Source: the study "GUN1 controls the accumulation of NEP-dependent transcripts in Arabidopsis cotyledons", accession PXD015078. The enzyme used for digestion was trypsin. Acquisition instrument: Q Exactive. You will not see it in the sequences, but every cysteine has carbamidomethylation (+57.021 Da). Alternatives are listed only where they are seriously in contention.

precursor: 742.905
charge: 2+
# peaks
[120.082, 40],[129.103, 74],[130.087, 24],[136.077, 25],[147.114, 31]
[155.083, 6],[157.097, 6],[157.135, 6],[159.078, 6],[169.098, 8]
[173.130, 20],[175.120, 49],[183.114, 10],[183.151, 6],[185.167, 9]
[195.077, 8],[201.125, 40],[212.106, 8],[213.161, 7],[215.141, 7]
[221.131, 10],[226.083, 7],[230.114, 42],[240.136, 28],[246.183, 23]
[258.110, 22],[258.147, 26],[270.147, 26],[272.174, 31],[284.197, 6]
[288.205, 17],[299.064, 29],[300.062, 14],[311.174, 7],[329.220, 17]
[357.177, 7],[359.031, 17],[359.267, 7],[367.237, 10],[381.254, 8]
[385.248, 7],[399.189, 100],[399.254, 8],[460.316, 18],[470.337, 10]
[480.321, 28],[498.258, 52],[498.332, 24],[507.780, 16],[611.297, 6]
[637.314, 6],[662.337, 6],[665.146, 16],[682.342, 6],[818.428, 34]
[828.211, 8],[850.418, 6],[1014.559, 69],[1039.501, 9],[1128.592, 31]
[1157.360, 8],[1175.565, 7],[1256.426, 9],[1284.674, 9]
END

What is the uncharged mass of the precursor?
Evaluating 2 × (m/z − 1.00728) gives 1483.795 Da.

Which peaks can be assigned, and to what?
{"y(1) +K": 147.11, "y(2) +V": 246.18, "y(6)": 662.34, "y(8) +GV": 818.43, "y(10) +PV": 1014.56, "y(10)(2+)": 507.78, "y(11) +N": 1128.59, "y(13) +GV": 1284.67, "b(2) +VT": 201.13, "b(3) +G": 258.15, "y(1)-18": 129.10, "y(1)-17": 130.09, "b(2)-18": 183.11, "b(3)-18": 240.14, "a(2)": 173.13, "internal VNP": 311.17}

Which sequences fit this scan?
  VTGVNPVGVEEASVK | very high

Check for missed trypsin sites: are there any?
Zero missed sites.

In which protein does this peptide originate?
Histone deacetylase 19 (HDA19, O22446), residues 468 to 482.

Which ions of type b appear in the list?
b2 and b3.

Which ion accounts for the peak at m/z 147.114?
The peak at m/z 147.114 is assigned to y(1), which represents the last residue (K), charge 1+.